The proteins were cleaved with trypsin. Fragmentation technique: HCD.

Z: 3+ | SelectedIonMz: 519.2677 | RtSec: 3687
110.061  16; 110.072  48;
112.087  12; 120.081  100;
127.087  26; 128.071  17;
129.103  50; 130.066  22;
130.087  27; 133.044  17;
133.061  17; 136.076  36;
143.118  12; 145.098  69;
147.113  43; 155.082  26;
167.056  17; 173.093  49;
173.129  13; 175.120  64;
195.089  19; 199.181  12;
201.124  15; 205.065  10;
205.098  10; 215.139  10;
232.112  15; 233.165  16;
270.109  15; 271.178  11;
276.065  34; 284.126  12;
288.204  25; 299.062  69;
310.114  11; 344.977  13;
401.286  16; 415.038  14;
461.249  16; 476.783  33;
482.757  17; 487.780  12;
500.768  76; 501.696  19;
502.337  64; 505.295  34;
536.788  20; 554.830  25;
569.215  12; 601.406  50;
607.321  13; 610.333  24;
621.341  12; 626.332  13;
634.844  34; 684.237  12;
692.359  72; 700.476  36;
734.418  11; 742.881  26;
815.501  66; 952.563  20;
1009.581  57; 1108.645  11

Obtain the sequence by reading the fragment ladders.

Precursor record: m/z 519.2677 | charge 3+ | neutral mass 1554.781 Da.

Reading the y ions from the C-terminus, with water plus a proton (19.018) as the start:
y1 175.120: +156.102 = R
y2 288.204: +113.084 = L/I
y3 401.286: +113.082 = L/I
y4 502.337: +101.051 = T
y5 601.406: +99.069 = V
y6 700.476: +99.070 = V
y7 815.501: +115.025 = D
y8 952.563: +137.062 = H
y9 1009.581: +57.018 = G
y10 1108.645: +99.064 = V
Step from the last y ion to MH+: 447.14 = an open gap

Partial sequence: {447.14}VGHDVVTLLR. L stands for leucine or isoleucine, which have the same mass.

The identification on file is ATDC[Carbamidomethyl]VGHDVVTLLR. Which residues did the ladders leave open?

ATDC[Carbamidomethyl] weighs 447.142, for the gap of 447.14.
Calculated mass 1554.782 Da; observed 1554.781 Da.

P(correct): 0.99
Ion assignments:
  175.12 y1
  288.20 y2
  401.29 y3
  502.34 y4
  601.41 y5
  700.48 y6
  815.50 y7
  952.56 y8
  476.78 y8²⁺
  1009.58 y9
  505.30 y9²⁺
  1108.65 y10
  554.83 y10²⁺
  634.84 y11²⁺
  692.36 y12²⁺
  742.88 y13²⁺
  173.09 b2
  271.18 y2-NH3
  626.33 y11-NH3²⁺
  155.08 b2-H2O
  270.11 b3-H2O
  145.10 a2
  173.13 internal VT-CO
  195.09 internal GH
  201.12 internal VT
  215.14 internal TL
  276.07 internal DC[Carbamidomethyl]
  310.11 internal GHD
  110.07 imm. H
  112.09 imm. R-NH3
  133.04 imm. C(cam)